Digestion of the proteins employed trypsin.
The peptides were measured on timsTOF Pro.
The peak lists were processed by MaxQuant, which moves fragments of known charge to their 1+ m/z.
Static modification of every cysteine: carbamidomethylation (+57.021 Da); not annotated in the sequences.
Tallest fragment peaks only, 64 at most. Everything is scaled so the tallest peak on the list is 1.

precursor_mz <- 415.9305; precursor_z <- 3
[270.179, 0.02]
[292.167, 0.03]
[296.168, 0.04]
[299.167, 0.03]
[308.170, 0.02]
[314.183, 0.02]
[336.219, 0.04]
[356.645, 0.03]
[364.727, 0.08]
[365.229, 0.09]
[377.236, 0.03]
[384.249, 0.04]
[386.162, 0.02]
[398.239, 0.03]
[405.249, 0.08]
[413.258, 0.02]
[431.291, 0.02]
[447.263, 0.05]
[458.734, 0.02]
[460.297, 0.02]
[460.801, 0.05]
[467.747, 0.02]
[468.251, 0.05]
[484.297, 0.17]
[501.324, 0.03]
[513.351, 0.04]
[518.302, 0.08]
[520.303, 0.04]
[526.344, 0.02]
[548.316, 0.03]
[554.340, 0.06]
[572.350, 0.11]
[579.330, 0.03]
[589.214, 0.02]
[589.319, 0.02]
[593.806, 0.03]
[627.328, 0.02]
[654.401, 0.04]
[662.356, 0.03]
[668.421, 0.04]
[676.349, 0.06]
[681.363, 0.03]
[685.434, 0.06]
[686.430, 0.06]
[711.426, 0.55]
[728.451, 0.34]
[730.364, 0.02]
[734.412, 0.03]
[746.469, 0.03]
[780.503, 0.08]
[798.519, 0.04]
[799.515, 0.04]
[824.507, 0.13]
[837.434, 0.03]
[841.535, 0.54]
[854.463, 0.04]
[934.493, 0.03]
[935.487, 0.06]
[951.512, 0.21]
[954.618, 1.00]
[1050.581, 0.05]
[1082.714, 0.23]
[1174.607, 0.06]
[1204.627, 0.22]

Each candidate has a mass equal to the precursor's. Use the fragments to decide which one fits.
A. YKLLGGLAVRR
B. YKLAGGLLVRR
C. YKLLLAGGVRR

The peptide is YKLLGGLAVRR (A). Looking at matched b and y ions, we get 9 for A, 5 for B and 7 for C.

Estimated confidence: 0.99
Ion assignments:
292.167  b2
336.219  y6^2
364.727  y7^2
405.249  b3
413.258  y3-NH3
484.297  y4-NH3
501.324  y4
654.401  y6-NH3
711.426  y7-NH3
728.451  y7
824.507  y8-NH3
841.535  y8
954.618  y9
1082.714  y10